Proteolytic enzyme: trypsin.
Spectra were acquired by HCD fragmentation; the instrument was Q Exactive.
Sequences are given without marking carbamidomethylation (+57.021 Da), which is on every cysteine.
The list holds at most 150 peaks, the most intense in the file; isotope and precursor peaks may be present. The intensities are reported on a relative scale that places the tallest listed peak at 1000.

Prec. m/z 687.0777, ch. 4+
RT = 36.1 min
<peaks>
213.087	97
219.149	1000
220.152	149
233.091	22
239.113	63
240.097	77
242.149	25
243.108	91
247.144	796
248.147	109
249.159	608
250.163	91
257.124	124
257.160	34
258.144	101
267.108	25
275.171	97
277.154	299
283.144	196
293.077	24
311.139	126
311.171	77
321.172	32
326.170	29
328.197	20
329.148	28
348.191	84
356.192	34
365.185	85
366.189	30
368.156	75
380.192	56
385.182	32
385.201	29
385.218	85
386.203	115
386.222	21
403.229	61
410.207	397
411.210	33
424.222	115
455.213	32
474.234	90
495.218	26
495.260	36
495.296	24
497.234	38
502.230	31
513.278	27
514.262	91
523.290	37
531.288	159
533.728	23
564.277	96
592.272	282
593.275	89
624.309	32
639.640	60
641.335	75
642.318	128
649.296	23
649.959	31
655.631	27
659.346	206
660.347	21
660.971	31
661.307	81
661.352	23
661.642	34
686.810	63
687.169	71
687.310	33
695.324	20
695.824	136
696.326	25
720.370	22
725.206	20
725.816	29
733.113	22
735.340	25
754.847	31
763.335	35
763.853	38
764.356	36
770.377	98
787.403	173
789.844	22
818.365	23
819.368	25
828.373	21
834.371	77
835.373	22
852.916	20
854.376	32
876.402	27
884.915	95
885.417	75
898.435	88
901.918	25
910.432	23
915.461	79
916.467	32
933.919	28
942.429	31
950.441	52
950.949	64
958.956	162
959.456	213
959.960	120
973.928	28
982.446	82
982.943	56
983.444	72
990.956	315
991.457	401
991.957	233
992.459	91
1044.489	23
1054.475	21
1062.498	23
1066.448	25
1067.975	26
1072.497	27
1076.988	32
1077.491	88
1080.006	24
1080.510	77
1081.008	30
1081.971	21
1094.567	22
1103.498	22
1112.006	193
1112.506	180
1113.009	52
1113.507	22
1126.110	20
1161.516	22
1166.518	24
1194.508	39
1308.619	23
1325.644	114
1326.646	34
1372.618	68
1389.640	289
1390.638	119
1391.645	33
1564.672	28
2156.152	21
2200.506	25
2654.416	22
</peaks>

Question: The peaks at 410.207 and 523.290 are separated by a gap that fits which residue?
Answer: The gap equals 113.083 and corresponds to leucine or isoleucine (L/I), which has a residue mass of 113.084.

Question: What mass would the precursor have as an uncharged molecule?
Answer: With 1.00728 as the proton mass, (m/z − 1.00728) × 4 = 2744.282 Da.

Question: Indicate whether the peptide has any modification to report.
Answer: Modified: yes (oxidation on M16).

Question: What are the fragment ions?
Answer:
ion	m/z
y2 +QK	275.171
y3 +Q	403.229
y4 +Q	531.288
y5 +Q	659.346
y6 +Q	787.403
y7 +Q	915.461
y8 +M[+15.9949]	1062.498
y11 +PET	1389.640
y11^2	695.324
y12^2 +H	763.853
y13^2 +E	828.373
y14^2 +I	884.915
y15^2 +D	942.429
y16^2 +P	990.956
y16^3	660.971
y19^2 +AGN	1112.006
b2 +VF	247.144
b3 +Y	410.207
b4 +L	523.290
y2-H2O	257.160
y2-NH3	258.144
y3-H2O	385.218
y3-NH3	386.203
y4-H2O	513.278
y4-NH3	514.262
y5-NH3	642.318
y6-NH3	770.377
y7-NH3	898.435
y11-CH4SO	1325.644
y11-NH3	1372.618
y12-H2O^2	754.847
y13-H2O^2	819.368
y14-CH4SO^2	852.916
y14-NH3^2	876.402
y15-CH4SO^2	910.432
y15-NH3^2	933.919
y16-CH4SO^2	958.956
y16-NH3^2	982.446
y18-NH3^2	1067.975
y19-CH4SO^2	1080.006
y19-NH3^2	1103.498
b9-H2O	959.456
a2	219.149
a4	495.296
internal-PD	213.087
internal-EH-CO	239.113
internal-LAG	242.149
internal-AGN	243.108
internal-YL-CO	249.159
internal-QQ	257.124
internal-EH	267.108
internal-YL	277.154
internal-FY-CO	283.144
internal-FY	311.139
internal-PDI	326.170
internal-YLA	348.191
internal-LAGN	356.192
internal-IEH	380.192
internal-QQQ	385.182
internal-FYL	424.222
internal-PDIE	455.213
internal-DIEH	495.218
internal-FYLA	495.260
internal-PDIEH	592.272
a2 13C	220.152
b2 13C	248.147
internal-YL-CO 13C	250.163
y3-H2O 13C	386.222
b3 13C	411.210
internal-PDIEH 13C	593.275
y5 13C	660.347
y12^2 13C	764.356
y14^2 13C	885.417
y7 13C	916.467
y16-NH3^2 13C	982.943
y16-NH3^2 13C2	983.444
y16^2 13C	991.457
y16^2 13C2	991.957
y16^2 13C3	992.459
y19^2 13C	1112.506
y19^2 13C2	1113.009
y19^2 13C3	1113.507
y11-CH4SO 13C	1326.646
y11 13C	1390.638
y11 13C2	1391.645

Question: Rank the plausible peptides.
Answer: VFYLAGNPDIEHPETM[+15.9949]QQQQQQK
Posterior probability: 0.99

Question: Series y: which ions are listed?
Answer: y2, y3, y4, y5, y6, y7, y8, y11, y12, y13, y14, y15, y16 and y19.

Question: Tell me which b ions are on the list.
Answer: b2, b3 and b4.

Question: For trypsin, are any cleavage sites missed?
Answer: There are none.